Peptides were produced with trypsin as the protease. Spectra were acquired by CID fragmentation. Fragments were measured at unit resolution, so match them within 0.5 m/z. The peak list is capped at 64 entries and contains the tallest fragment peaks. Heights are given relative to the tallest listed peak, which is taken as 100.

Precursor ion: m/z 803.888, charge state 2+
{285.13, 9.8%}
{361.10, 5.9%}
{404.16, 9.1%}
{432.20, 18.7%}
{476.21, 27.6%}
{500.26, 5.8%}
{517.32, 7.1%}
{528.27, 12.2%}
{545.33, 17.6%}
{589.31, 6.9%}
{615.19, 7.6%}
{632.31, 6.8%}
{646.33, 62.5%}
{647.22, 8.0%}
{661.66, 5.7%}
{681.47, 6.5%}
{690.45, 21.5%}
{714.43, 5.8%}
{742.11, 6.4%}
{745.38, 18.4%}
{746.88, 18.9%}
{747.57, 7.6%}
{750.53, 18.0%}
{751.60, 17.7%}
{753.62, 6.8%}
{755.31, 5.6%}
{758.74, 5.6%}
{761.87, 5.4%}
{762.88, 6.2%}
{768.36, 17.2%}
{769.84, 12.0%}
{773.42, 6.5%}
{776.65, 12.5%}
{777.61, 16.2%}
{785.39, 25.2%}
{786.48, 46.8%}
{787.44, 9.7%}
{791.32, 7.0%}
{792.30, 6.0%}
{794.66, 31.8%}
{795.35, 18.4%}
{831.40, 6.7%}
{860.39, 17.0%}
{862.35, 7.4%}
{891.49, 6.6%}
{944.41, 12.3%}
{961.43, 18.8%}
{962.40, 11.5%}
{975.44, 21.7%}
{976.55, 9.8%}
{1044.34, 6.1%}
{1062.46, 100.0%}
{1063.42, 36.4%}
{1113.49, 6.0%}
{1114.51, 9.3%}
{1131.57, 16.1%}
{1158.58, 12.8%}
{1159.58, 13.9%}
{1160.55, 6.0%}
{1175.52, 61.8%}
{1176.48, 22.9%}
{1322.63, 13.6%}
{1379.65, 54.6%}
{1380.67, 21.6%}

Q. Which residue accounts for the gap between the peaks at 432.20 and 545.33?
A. Gap: 113.13 | Match: leucine or isoleucine (L/I) | Residue mass: 113.08

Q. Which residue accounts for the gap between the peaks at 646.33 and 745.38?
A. Between the peaks lies a gap of 99.05, matching valine (V), for which the residue mass is 99.07.

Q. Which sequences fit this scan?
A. NIGFISDDVGLDADR (99%)

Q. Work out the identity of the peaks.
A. 1062.46 y10; 646.33 y6; 1175.52 y11; 1379.65 y13; 1063.42 y10 isotope; 794.66 precursor-H2O++; 476.21 y4; 1176.48 y11 isotope; 975.44 y9; 1380.67 y13 isotope; 690.45 y13++; 746.88 y14++; 961.43 b9; 432.20 b4; 745.38 y7; 545.33 b5; 860.39 y8; 1131.57 b11; 1322.63 y12; 1158.58 y11-NH3; 944.41 b9-NH3; 528.27 b5-NH3; 962.40 b9 isotope; 976.55 y9 isotope; 285.13 b3; 1114.51 b11-NH3; 404.16 a4; 647.22 y6 isotope; 615.19 b6-NH3; 862.35 b8; 517.32 a5; 589.31 y5; 632.31 b6; 681.47 y13-H2O++; 1113.49 b11-H2O; 361.10 y3

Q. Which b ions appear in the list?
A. b3, b4, b5, b6, b8, b9 and b11.

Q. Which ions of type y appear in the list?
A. y3, y4, y5, y6, y7, y8, y9, y10, y11, y12, y13 and y14.

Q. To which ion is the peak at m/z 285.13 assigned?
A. The ion at m/z 285.13 is b3, corresponding to the first 3 residues (NIG), charge 1+.